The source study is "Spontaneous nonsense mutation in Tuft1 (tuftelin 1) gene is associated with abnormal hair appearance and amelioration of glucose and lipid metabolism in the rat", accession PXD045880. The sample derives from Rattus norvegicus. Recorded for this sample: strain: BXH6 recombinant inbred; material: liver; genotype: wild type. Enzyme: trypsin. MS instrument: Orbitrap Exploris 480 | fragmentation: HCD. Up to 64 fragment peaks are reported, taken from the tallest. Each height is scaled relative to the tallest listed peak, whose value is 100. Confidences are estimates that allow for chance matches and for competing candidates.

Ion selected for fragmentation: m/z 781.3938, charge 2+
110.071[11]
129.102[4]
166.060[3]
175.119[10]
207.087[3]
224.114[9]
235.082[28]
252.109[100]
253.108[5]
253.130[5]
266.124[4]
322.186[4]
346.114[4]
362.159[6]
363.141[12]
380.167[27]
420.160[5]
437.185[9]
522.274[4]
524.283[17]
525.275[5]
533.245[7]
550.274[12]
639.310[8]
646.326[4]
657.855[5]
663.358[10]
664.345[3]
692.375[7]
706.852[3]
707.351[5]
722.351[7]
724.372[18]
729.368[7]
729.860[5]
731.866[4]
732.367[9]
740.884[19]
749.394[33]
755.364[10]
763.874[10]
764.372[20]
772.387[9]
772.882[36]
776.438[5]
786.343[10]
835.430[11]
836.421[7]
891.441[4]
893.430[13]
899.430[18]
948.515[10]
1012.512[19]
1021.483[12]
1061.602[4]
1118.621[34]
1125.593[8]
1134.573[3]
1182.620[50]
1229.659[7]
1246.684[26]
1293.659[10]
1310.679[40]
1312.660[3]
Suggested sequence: NHQGLLLM(+15.99)DTTFR - very high
Modified residues: oxidation on M8 | Elemental formula: C67H108N20O21S | Explained intensity: 79% | Bond coverage: 11 of 12 | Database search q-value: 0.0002 | Protein's organism: Rattus norvegicus | Order not fixed by the main ion series: none
Assigned peaks:
- b_2, 252.109
- y_10, 1182.620
- y_11, 1310.679
- p-NH3²⁺, 772.882
- y_10-CH4SO, 1118.621
- p-CH4SO²⁺, 749.394
- b_2-NH3, 235.082
- b_3, 380.167
- y_11-CH4SO, 1246.684
- y_8, 1012.512
- y_12²⁺, 724.372
- y_7, 899.430
- y_4, 524.283
- b_5, 550.274
- b_9-NH3, 1021.483
- b_3-NH3, 363.141
- y_7-CH4SO, 835.430
- Imm-H, 110.071
- y_6, 786.343
- b_6, 663.358
- y_8-CH4SO, 948.515
- y_11-NH3, 1293.659
- y_1, 175.119
- a_2, 224.114
- p-H2O²⁺, 772.387
- b_4, 437.185
- y_9, 1125.593
- y_5, 639.310
- y_12-CH4SO²⁺, 692.375
- y_6-CH4SO, 722.351
- b_5-NH3, 533.245
- b_3-H2O, 362.159
- b_7, 776.438
- b_4-NH3, 420.160
- b_6-NH3, 646.326
- y_2, 322.186
- y_9-CH4SO, 1061.602
- HQ internal, 266.124